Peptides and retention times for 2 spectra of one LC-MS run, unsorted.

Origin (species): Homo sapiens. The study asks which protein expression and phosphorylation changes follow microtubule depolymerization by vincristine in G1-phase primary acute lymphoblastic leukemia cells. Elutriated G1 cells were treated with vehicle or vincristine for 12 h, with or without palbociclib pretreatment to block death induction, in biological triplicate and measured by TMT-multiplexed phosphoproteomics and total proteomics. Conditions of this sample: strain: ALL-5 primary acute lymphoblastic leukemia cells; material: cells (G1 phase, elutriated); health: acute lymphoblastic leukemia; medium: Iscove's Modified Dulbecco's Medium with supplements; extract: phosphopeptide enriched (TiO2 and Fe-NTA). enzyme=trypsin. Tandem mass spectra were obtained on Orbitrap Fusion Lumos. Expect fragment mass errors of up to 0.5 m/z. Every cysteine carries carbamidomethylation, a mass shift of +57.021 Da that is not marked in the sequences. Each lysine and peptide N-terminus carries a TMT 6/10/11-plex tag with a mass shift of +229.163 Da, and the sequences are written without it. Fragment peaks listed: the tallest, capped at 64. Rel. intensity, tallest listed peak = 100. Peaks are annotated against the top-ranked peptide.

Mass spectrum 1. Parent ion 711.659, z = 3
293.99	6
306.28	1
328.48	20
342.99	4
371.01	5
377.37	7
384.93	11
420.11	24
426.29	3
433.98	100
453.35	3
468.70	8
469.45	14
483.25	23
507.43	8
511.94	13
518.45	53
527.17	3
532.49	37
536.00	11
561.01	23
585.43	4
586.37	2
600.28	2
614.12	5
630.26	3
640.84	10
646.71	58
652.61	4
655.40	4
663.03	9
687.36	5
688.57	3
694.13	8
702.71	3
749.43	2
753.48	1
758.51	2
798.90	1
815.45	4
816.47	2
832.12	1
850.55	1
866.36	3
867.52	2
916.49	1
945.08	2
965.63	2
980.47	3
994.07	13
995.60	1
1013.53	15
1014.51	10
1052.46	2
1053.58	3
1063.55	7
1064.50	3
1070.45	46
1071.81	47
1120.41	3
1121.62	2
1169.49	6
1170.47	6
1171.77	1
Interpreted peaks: 293.99 = b3-H3PO4²⁺, 377.37 = b4-H3PO4²⁺, 426.29 = b4²⁺, 433.98 = b5-H3PO4²⁺, 453.35 = y3, 507.43 = y8²⁺, 511.94 = b7-H3PO4²⁺, 532.49 = b6²⁺, 536.00 = y9²⁺, 561.01 = b7²⁺, 585.43 = y10²⁺, 600.28 = y4, 687.36 = y5, 815.45 = y6, 816.47 = y6 iso1, 866.36 = b5-H3PO4, 867.52 = b5-H3PO4 iso1, 916.49 = y7, 1013.53 = y8, 1014.51 = y8 iso1, 1063.55 = b6, 1064.50 = b6 iso1, 1070.45 = y9, 1120.41 = b7, 1169.49 = y10
Proposed sequence: RMS(ph)S(ph)LVGPTQSFFMR
Assignment confidence: 99%
Alternatives: none found
Elution time: 38.6 minutes

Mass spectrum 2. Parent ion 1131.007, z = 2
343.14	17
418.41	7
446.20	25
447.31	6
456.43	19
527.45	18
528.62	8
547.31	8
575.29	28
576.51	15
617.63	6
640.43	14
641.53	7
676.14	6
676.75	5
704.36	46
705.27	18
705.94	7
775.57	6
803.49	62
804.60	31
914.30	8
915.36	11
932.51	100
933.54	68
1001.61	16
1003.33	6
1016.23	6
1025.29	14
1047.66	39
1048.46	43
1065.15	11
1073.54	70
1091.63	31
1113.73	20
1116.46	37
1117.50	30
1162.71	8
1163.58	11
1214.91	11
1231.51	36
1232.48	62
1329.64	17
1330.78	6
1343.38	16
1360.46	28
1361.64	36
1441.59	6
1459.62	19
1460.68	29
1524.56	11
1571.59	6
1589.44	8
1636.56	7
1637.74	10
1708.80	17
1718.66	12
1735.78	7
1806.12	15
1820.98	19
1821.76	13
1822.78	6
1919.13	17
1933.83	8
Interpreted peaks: 343.14 = y3, 418.41 = a2, 446.20 = b2, 447.31 = b2 iso1, 456.43 = y4, 527.45 = y5, 528.62 = y5 iso1, 547.31 = a3, 575.29 = b3, 640.43 = y6, 641.53 = y6 iso1, 704.36 = b4, 705.27 = b4 iso1, 775.57 = a5, 803.49 = y7 or b5, 914.30 = b6-H2O, 932.51 = y8 or b6, 1001.61 = b7-H3PO4, 1047.66 = y9, 1116.46 = b8-H3PO4, 1117.50 = b8-H3PO4 iso1, 1162.71 = y10, 1231.51 = b9-H3PO4 or y11-H3PO4, 1329.64 = y11 or b9, 1360.46 = b10-H3PO4 or y12-H3PO4, 1459.62 = y13-H3PO4, 1636.56 = b12-H3PO4, 1820.98 = b14-H3PO4
Proposed sequence: SEEEVES(ph)DDEYLALPAR
Assignment confidence: 98%
Alternatives: none found
Elution time: 29.9 minutes